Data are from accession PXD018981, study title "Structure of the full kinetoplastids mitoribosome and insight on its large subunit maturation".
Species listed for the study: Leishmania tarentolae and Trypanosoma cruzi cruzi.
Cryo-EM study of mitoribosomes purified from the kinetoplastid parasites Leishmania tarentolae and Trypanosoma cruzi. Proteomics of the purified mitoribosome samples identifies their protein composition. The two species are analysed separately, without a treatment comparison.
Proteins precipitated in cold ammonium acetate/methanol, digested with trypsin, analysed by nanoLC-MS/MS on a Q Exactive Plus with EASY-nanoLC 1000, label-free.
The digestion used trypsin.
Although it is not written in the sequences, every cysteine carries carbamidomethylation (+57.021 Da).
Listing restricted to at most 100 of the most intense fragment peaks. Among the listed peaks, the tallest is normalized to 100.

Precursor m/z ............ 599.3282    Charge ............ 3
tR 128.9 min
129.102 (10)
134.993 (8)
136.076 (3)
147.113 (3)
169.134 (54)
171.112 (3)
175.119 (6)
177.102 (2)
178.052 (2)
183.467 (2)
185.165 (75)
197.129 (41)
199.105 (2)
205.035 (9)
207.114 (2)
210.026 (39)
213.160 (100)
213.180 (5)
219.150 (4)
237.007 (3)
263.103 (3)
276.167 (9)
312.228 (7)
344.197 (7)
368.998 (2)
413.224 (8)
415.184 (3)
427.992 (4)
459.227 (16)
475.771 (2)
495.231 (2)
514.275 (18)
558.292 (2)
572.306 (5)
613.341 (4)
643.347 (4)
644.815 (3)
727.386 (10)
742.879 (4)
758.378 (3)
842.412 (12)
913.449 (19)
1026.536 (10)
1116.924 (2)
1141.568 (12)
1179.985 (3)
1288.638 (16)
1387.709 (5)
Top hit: IVVPVFDLAN[Deamidated]NVTHTR
Confidence in the match: fairly confident
Not ruled out: none found
Modified residues: deamidation on N10 | Formula: C81H130N22O24 | Cleavages seen: 14 of 15 | Taxon: Leishmania tarentolae | Precursor neutral mass: 1794.963 Da
Labelled peaks: {"int VP-CO": 169.134, "y1": 175.119, "a2": 185.165, "int VP": 197.129, "y3^2": 207.114, "b2": 213.160, "int FD": 263.103, "y2": 276.167, "b3": 312.228, "int PVF": 344.197, "y3": 413.224, "int DLAN[Deamidated]": 415.184, "int PVFD": 459.227, "y4": 514.275, "int PVFDL": 572.306, "y5": 613.341, "int PVFDLA": 643.347, "y11^2": 644.815, "y6": 727.386, "y13^2": 742.879, "y7": 842.412, "y8": 913.449, "y9": 1026.536, "y10": 1141.568, "y11": 1288.638, "y12": 1387.709}